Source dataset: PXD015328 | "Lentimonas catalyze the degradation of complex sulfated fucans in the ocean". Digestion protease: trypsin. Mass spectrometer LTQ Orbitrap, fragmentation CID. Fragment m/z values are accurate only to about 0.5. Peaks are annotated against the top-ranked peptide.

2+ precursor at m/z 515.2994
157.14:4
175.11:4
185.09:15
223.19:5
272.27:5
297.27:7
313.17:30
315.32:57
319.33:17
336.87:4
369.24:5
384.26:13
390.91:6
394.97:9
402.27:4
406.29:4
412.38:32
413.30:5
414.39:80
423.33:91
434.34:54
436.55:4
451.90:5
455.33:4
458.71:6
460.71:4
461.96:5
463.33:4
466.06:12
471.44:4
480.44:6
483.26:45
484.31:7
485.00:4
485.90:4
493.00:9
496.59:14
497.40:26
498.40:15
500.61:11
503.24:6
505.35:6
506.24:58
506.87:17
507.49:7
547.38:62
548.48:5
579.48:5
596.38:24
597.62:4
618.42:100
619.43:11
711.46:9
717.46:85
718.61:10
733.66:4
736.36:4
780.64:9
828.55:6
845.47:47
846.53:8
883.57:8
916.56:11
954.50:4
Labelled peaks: 319.33 (y3 +TAK), 434.34 (y4 +D), 547.38 (y5 +I), 618.42 (y6 +A), 717.46 (y7 +V), 845.47 (y8 +Q), 423.33 (y8(2+)), 916.56 (y9 +A), 185.09 (b2 +IA), 313.17 (b3 +Q), 412.38 (b4 +V), 483.26 (b5 +A), 596.38 (b6 +I), 711.46 (b7 +D), 883.57 (b9 +TA), 828.55 (y8-NH3), 579.48 (b6-NH3), 157.14 (a2), 384.26 (a4), 455.33 (a5), 506.24 (precursor-H2O(2+)), 413.30 (b4 13C), 484.31 (b5 13C), 548.48 (y5 13C), 619.43 (y6 13C), 718.61 (y7 13C), 846.53 (y8 13C)
Proposed sequence: IAQVAIDTAK [near certain]
Elemental formula: C45H80N12O15; Mass error: -2.3 ppm; Intensity explained: 67%; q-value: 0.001; Stretches of unproven order: T8-A9